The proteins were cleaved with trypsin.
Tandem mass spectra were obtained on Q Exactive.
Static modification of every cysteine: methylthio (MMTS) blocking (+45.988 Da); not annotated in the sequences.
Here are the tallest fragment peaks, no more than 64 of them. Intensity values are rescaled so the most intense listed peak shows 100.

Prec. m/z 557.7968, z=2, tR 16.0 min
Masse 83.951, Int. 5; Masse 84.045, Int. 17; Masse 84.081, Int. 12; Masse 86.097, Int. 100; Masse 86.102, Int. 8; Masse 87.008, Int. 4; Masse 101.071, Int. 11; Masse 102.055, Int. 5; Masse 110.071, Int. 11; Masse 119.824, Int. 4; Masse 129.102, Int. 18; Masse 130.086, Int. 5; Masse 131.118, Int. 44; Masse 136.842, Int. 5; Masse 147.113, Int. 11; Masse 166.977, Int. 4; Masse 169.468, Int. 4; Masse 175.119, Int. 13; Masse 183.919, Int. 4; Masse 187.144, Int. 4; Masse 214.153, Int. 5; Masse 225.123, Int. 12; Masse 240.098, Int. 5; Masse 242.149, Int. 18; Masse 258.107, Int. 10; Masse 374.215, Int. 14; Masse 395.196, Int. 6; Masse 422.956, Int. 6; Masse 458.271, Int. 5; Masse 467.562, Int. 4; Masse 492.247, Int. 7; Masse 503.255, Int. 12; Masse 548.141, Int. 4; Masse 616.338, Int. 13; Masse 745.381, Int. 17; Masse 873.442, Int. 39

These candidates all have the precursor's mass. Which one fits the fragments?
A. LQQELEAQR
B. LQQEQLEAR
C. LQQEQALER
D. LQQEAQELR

Answer: A

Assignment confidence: near certain
Matched peaks: imm. E-H2O (84.05), imm. L/I (86.10), imm. Q (101.07), imm. E (102.06), y1 (175.12), a2 (214.15), b2-NH3 (225.12), internal QE-H2O (240.10), b2 (242.15), internal QE (258.11), y3 (374.22), y8-H2O^2 (492.25), y4 (503.26), y5 (616.34), y6 (745.38), y7 (873.44)